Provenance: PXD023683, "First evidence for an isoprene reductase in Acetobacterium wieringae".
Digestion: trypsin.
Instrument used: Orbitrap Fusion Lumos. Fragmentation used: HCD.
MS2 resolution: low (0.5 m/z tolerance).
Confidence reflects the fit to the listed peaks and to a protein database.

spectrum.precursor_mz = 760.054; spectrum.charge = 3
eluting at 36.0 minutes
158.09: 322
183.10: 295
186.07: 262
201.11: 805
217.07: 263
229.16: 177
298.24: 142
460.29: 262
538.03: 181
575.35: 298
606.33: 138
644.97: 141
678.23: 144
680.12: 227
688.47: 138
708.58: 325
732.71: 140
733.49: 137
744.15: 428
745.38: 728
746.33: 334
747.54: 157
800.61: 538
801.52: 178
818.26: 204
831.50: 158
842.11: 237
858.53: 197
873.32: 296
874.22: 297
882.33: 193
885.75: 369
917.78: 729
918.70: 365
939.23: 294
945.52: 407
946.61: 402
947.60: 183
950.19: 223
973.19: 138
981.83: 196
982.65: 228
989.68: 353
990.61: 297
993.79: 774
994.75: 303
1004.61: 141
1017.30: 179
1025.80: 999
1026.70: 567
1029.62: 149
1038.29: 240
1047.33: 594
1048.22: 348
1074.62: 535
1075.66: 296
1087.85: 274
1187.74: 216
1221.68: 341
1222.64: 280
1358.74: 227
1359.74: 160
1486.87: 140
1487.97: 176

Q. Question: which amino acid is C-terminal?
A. Lysine, i.e. K.

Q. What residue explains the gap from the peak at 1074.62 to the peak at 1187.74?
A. Observed difference: 113.12. Matching residue: leucine or isoleucine (L/I). Residue mass: 113.08.

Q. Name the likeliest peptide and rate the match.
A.
- EVSESM(ox)LAEVLKDANELKEK | 99%

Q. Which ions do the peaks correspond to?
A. a2 = 201.11, b2 = 229.16, b3-H2O = 298.24, y12(2+) = 708.58, y13(2+) = 744.15, y14(2+) = 800.61, y7 = 831.50, y15(2+) = 874.22, y16(2+) = 917.78, y17-H2O(2+) = 973.19, y17(2+) = 981.83, y18(2+) = 1025.80, y9 = 1074.62, y9 13C = 1075.66, y10 = 1187.74, y13 = 1486.87

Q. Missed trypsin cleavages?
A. Yes, 2; the enzyme did not cut after K12 and K18.

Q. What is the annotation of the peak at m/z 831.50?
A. Ion: y7. m/z: 831.50. Corresponds to the last 7 residues (ANELKEK), charge 1+.

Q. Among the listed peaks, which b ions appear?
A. b2.

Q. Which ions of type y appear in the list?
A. y7, y9, y10, y12, y13, y14, y15, y16, y17 and y18.